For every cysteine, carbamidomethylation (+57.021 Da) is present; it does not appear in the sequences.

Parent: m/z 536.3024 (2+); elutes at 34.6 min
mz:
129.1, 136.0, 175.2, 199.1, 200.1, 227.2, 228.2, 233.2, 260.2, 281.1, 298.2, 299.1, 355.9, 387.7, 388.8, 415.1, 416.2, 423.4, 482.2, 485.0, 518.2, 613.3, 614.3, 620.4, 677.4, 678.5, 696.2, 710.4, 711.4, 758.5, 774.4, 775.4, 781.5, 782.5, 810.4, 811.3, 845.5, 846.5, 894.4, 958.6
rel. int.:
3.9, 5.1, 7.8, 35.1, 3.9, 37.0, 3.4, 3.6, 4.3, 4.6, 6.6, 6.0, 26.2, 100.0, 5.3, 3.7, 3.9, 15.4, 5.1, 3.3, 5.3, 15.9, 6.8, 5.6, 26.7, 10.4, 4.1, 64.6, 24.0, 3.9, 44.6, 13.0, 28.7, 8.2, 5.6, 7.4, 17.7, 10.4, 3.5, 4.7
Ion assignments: 175.2 y1 +R, 416.2 y3 +QI, 620.4 y5 +GM(+15.99), 677.4 y6 +G, 774.4 y7 +P, 387.7 y7^2, 845.5 y8 +A, 423.4 y8^2, 958.6 y9 +L, 227.2 b2 +LL, 298.2 b3 +A, 199.1 a2, 678.5 y6 M+1, 775.4 y7 M+1, 846.5 y8 M+1
Putative IDs:
1. LLAPGGM(+15.99)QIR - 99%
PTMs: oxidation on M7
Molecular formula: C46H82N14O13S
Precursor error: -0.4 ppm
Explained intensity: 57%
Bonds covered: 7 of 9
Neutral mass: 1070.590 Da
Stretches of unproven order: G6-M7, Q8-I9

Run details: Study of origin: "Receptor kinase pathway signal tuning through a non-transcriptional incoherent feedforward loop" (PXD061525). The analysed material came from Arabidopsis thaliana. Sample conditions: treatment: CLE45 peptide; material: roots; dose: 20 nM; time: 3 h treatment; extract: anti-GFP immunoprecipitate, gel lane 15-250 kDa. The digestion used trypsin. Source instrument: Orbitrap Fusion. Fragments were measured at unit resolution, so match them within 0.5 m/z.